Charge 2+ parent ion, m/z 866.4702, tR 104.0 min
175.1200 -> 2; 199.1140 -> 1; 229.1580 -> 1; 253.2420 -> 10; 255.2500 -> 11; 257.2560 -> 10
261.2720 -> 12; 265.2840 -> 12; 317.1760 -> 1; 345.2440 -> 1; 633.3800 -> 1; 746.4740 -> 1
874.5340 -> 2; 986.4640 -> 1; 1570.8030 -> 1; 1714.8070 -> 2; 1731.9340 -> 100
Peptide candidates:
#1 [TMTpro]-QSLIQPEAAEWR (high, 90%)
PTMs: a TMTpro tag on the N-terminus
Chemical formula: C71[13C]7H123N19[15N]2O23
Monoisotopic mass: 1730.9276 Da
Precursor error: -1.0 ppm
Intensity explained: 63%
Backbone bonds with an ion: 4 of 11
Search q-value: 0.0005
Precursor neutral mass: 1730.926 Da
Stretches of unproven order: Q1-L3, P6-W11
Labelled peaks: y1 175.1200, b3 633.3800, b4 746.4740, b5 874.5340, y8 986.4640, prec 1731.9340

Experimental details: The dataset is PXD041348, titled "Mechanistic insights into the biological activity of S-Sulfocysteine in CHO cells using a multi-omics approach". Sample from Cricetulus griseus. Conditions of this sample: run type: fraction series; strain: CHO-K1 GS; material: cells; extract: tryptic peptides, high pH reversed-phase fraction; fraction: fraction 2. For digestion, trypsin was used. Acquired on timsTOF Pro.